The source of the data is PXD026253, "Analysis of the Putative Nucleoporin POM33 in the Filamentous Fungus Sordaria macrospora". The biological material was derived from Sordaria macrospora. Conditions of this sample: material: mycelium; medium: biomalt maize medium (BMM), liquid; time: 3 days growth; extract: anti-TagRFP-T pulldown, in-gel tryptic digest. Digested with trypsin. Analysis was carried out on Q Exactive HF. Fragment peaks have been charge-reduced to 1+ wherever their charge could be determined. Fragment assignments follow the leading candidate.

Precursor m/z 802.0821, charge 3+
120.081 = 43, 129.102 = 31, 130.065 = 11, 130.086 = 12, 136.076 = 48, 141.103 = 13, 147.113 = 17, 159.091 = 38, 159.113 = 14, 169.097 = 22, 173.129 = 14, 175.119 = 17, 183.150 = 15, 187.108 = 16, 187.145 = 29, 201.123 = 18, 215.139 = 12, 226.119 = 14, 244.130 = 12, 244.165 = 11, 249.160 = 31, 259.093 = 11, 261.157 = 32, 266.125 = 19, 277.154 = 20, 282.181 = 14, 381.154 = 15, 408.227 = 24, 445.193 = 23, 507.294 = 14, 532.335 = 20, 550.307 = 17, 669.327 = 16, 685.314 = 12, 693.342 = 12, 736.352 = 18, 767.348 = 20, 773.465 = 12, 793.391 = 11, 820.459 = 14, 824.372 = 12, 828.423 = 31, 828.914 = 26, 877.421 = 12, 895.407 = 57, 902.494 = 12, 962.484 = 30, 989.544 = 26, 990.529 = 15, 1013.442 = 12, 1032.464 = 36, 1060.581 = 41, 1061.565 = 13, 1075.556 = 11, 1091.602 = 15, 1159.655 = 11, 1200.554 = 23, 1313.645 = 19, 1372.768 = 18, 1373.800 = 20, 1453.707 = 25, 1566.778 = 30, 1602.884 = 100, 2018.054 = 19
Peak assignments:
y1 +K 147.113
y2 +N 261.157
y3 +F 408.227
y4 +V 507.294
y7 +ALE 820.459
y10 +ASI 1091.602
y13 +PAL 1372.768
b3 +AGH 266.125
b4 +D 381.154
b8 824.372
b9 +A 895.407
b10 +H 1032.464
b12 +PA 1200.554
b13 +L 1313.645
b15++ +AS 736.352
b17++ +IA 828.423
y1-H2O 129.102
y1-NH3 130.086
y2-NH3 244.130
y20-NH3++ 1061.565
b15-H2O 1453.707
b16-H2O 1566.778
int(PAL) 282.181
immonium F 120.081
immonium W 159.091
Assignment: AGHDGTWVAHPALASIALEVFNK
Match confidence: confident, 99%
PTMs: none | Molecular formula: C110H166N30O31 | Theoretical neutral mass: 2403.2335 Da | From protein: Malate synthase (SMACR_05223, A0A8S8ZTF3) | Taxon: Sordaria macrospora | Observed mass: 2403.224 Da | Stretches of unproven order: A1-H3, G5-V8, P11-A12, A14-S15, L18-E19